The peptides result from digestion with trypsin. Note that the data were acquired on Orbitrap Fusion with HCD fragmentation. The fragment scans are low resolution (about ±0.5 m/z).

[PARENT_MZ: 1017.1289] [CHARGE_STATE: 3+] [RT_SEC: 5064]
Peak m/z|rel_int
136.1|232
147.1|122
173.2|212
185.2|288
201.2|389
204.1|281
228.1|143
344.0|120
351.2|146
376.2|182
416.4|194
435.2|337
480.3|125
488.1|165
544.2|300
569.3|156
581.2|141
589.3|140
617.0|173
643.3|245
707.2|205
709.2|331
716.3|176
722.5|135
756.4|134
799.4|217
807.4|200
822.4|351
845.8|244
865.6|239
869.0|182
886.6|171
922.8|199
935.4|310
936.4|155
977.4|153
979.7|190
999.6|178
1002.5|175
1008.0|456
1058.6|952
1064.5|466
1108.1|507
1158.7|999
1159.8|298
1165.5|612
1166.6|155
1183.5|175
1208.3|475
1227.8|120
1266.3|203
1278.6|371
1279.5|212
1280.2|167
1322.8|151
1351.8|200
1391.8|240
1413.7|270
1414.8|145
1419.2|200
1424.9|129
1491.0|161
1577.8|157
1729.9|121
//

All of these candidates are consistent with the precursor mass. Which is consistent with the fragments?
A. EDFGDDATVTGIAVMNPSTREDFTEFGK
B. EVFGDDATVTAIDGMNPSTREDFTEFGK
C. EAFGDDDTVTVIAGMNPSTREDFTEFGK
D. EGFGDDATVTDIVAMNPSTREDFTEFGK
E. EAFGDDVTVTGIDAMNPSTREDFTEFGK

Choice E, EAFGDDVTVTGIDAMNPSTREDFTEFGK.

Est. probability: 99%
What each peak is: 147.1 -> y1 | 204.1 -> y2 | 351.2 -> y3 | 480.3 -> y4 | 581.2 -> y5 | 1413.7 -> y12 | 1729.9 -> y15 | 865.6 -> y15++ | 922.8 -> y16++ | 979.7 -> y17++ | 1008.0 -> y18++ | 1058.6 -> y19++ | 1108.1 -> y20++ | 1158.7 -> y21++ | 1208.3 -> y22++ | 1351.8 -> y25++ | 201.2 -> b2 | 1391.8 -> b14 | 716.3 -> b7-H2O | 173.2 -> a2 | 807.4 -> a8 | 1414.8 -> y12 M+1